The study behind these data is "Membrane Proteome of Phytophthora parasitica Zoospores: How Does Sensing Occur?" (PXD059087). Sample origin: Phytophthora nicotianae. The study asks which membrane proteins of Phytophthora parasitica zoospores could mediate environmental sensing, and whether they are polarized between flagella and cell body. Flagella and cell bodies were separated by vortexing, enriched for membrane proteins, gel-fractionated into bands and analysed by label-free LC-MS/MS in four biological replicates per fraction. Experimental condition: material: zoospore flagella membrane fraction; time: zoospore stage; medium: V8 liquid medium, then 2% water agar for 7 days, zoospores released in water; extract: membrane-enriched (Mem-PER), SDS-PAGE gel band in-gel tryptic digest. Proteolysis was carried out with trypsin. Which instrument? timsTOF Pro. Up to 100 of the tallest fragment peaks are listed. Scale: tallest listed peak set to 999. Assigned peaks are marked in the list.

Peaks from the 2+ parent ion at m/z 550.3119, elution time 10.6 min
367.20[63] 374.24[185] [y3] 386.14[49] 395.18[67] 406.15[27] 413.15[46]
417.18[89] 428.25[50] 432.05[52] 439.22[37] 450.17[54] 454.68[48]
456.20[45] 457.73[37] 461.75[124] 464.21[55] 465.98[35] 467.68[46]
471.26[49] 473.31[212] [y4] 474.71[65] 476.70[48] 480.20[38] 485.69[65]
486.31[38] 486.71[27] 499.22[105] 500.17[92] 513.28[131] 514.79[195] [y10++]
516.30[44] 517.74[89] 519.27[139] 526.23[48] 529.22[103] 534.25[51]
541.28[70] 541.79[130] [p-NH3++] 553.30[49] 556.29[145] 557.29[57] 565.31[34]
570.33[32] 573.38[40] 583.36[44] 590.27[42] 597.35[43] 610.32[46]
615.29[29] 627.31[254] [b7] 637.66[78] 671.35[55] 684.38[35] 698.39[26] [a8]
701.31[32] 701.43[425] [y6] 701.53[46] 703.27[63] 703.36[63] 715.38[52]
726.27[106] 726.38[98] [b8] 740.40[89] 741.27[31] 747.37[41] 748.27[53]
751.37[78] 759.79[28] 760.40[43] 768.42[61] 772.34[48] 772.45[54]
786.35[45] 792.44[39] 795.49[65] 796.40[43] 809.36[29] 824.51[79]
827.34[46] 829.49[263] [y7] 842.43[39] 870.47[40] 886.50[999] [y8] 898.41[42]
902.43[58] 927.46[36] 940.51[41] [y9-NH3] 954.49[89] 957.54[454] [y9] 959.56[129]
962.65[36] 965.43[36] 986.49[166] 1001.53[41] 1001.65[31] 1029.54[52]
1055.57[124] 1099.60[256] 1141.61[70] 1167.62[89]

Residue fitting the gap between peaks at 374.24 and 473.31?
For a gap of 99.07, the match is valine (V), with residue mass 99.07.

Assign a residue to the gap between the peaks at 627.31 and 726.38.
With a residue mass of 99.07, valine (V) matches the gap of 99.07.

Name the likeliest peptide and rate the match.
AAAGQEVVINK (very high)

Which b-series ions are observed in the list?
b7 and b8.

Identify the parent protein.
Translation elongation factor aEF-2 (L914_06126, W2JA82), residues 101 to 111 (not unique: other genes encoding it, 2).